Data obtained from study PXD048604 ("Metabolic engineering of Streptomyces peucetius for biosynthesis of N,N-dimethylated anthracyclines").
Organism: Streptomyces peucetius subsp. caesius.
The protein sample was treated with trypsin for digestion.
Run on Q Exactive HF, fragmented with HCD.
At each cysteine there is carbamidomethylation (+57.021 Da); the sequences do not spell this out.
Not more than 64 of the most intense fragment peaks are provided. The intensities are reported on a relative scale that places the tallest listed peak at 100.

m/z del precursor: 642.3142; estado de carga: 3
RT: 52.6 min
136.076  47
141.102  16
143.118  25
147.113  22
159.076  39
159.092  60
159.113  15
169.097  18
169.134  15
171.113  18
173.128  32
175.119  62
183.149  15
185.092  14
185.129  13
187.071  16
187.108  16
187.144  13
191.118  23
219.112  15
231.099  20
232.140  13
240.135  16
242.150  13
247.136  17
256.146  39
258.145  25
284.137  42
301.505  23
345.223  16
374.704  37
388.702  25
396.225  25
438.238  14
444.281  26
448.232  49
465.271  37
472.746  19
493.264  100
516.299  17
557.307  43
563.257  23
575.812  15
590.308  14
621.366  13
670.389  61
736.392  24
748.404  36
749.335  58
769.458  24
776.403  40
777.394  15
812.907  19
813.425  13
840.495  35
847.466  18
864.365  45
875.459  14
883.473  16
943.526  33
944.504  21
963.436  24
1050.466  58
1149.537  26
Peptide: RAHGAPWVSVDWDSWR, 0.99
Mods: none | Elemental formula: C88H121N27O23 | Calculated mass: 1923.9129 Da | Mass error: +4.1 ppm | Observed mass: 1923.921 Da | Order not fixed by the main ion series: R1-A5, P6-W7, S14-W15
Peak identities:
136.076  47 (?)
141.102  16 (?)
143.118  25 (?)
147.113  22 (?)
159.076  39 (?)
159.092  60 (W immonium)
159.113  15 (?)
169.097  18 (?)
169.134  15 (?)
171.113  18 (?)
173.128  32 (?)
175.119  62 (y1)
183.149  15 (?)
185.092  14 (?)
185.129  13 (?)
187.071  16 (?)
187.108  16 (?)
187.144  13 (?)
191.118  23 (?)
219.112  15 (?)
231.099  20 (?)
232.140  13 (?)
240.135  16 (?)
242.150  13 (?)
247.136  17 (b5 2+)
256.146  39 (?)
258.145  25 (?)
284.137  42 (?)
301.505  23 (?)
345.223  16 (?)
374.704  37 (?)
388.702  25 (b7 2+)
396.225  25 (?)
438.238  14 (b8 2+)
444.281  26 (?)
448.232  49 (y3)
465.271  37 (a5)
472.746  19 (b9-H2O 2+)
493.264  100 (b5)
516.299  17 (?)
557.307  43 (?)
563.257  23 (y4)
575.812  15 (?)
590.308  14 (?)
621.366  13 (?)
670.389  61 (?)
736.392  24 (?)
748.404  36 (a7)
749.335  58 (y5)
769.458  24 (?)
776.403  40 (b7)
777.394  15 (?)
812.907  19 (?)
813.425  13 (?)
840.495  35 (?)
847.466  18 (a8)
864.365  45 (y6)
875.459  14 (b8)
883.473  16 (?)
943.526  33 (?)
944.504  21 (?)
963.436  24 (y7)
1050.466  58 (y8)
1149.537  26 (y9)
Probably mixed in: RSDVVIVAVPWDGHAQTLETLQK/4 at m/z 641.35, with y1 147.11; b5 557.31; b6 670.39; b7 769.46; b8 840.50